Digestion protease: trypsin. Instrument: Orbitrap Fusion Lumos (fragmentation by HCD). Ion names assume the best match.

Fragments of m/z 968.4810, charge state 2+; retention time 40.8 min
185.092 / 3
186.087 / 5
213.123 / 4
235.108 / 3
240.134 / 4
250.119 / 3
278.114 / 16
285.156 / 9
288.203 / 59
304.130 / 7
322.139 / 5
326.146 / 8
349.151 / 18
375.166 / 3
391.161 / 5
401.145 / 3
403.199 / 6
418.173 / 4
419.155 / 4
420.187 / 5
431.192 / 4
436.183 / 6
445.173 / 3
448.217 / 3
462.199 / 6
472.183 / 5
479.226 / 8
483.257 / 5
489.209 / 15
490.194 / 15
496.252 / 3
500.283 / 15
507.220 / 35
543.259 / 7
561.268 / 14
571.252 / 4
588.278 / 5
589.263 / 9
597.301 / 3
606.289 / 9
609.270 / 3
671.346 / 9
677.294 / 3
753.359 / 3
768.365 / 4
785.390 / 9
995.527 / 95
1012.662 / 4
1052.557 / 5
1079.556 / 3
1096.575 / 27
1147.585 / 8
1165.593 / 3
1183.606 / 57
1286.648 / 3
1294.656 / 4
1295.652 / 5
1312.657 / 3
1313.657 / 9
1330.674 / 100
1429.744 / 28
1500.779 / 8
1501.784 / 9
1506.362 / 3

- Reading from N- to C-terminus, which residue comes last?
  R, that is, arginine.

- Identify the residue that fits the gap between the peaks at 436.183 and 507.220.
  Measured gap 71.037 versus residue mass 71.037: a match to alanine (A).

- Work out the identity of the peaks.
  288.203 y2 +LR, 500.283 y4 +PD, 671.346 y6 +GN, 785.390 y7 +N, 995.527 y9 +PI, 1096.575 y10 +T, 1183.606 y11 +S, 1330.674 y12 +F, 1429.744 y13 +V, 1500.779 y14 +A, 322.139 b3 +SAY, 436.183 b4 +N, 507.220 b5 +A, 606.289 b6 +V, 753.359 b7 +F, 483.257 y4-NH3, 597.301 y5-NH3, 768.365 y7-NH3, 1079.556 y10-NH3, 1165.593 y11-H2O, 1312.657 y12-H2O, 1313.657 y12-NH3, 304.130 b3-H2O, 418.173 b4-H2O, 419.155 b4-NH3, 489.209 b5-H2O, 490.194 b5-NH3, 588.278 b6-H2O, 589.263 b6-NH3, 479.226 a5, 186.087 internal-NA, 235.108 internal-AY, 250.119 internal-YN-CO, 278.114 internal-YN, 285.156 internal-NAV, 349.151 internal-AYN, 420.187 internal-AYNA, 448.217 internal-YNAV, 496.252 internal-PINGN, 1501.784 y14 iso1

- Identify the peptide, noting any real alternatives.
  #1 SAYNAVFSTPINGNPDLR | almost certain

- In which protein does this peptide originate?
  Putative mitochondrial outer membrane beta-barrel protein (CTHT_0046540, G0S9N6, Chaetomium thermophilum), residues 182 to 199.

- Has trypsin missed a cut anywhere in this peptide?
  Missed sites: 0.